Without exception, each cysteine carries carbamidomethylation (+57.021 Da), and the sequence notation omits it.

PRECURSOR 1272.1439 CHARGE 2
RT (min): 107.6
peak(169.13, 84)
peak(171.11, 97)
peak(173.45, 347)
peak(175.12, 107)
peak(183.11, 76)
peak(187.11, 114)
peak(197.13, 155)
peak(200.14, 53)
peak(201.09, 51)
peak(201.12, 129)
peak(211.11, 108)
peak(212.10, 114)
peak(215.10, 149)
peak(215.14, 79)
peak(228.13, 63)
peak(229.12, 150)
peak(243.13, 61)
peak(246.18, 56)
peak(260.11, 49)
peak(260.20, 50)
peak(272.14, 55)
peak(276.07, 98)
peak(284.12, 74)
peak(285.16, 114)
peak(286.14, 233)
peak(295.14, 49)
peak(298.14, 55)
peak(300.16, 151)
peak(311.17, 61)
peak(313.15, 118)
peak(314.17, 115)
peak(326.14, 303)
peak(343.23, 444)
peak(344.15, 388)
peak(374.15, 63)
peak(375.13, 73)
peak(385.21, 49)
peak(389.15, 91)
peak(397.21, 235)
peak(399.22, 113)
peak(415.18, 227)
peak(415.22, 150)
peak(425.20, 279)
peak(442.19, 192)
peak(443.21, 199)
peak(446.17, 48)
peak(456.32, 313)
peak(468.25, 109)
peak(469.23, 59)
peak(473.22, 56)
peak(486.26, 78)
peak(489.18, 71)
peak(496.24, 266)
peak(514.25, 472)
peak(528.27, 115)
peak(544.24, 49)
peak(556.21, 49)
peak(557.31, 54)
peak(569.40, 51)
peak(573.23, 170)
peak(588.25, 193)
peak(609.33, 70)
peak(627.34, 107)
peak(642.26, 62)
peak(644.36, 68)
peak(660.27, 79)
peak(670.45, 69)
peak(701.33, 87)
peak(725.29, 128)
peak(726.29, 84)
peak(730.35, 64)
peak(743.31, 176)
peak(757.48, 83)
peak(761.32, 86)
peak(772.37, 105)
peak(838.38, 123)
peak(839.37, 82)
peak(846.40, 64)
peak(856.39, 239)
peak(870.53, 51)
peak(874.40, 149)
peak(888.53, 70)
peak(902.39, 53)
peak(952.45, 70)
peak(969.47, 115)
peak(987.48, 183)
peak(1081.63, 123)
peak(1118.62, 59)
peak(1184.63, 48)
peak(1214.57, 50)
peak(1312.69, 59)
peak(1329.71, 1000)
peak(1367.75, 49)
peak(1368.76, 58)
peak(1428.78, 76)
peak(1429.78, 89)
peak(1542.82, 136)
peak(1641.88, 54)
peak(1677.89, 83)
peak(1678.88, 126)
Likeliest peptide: EVDVAIN[+0.9840]CVNVPNTEMSTILPVK 98%
Formula: C109H183N27O38S2 | Calculated mass: 2542.2659 Da | Share of listed intensity explained: 57% | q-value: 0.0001 | Source protein: L-erythro-3,5-diaminohexanoate dehydrogenase (kdd, Q8RHX3) | Residues: 260-282 | Neutral mass: 2542.273 Da | Order taken from the database: E1-V2, N7-C8, P12-N13, T14-E15, V22-K23
Peak annotations: 201.12 (a2), 211.11 (b2-H2O), 229.12 (b2), 246.18 (y2), 286.14 (int DVA), 295.14 (int PNT-H2O), 300.16 (int AIN[+0.9840]), 311.17 (int NVP), 313.15 (int PNT), 314.17 (int VDV), 326.14 (b3-H2O), 343.23 (y3), 344.15 (b3), 374.15 (int CVN), 375.13 (int N[+0.9840]CV), 385.21 (int VDVA), 389.15 (int IN[+0.9840]C), 399.22 (int DVAI), 415.22 (a4), 425.20 (b4-H2O), 442.19 (int PNTE), 443.21 (b4), 456.32 (y4), 473.22 (int CVNV), 486.26 (a5), 489.18 (int N[+0.9840]CVN), 496.24 (b5-H2O), 514.25 (b5), 569.40 (y5), 573.23 (int PNTEM), 609.33 (b6-H2O), 627.34 (b6), 660.27 (int PNTEMS), 670.45 (y6), 757.48 (y7), 874.40 (a8), 888.53 (y8), 902.39 (b8), 1118.62 (y10), 1214.57 (b11), 1312.69 (y12-NH3), 1329.71 (y12), 1428.78 (y13), 1429.78 (y13 M+1), 1542.82 (y14), 1641.88 (y15)

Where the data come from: Taxon: Fusobacterium nucleatum subsp. nucleatum ATCC 23726. The sample: strain: ATCC 23726; material: cells; genome: NZ_CP028109.1. Protease used: trypsin. The fragmentation method was HCD, and the measurements were made on Orbitrap Fusion.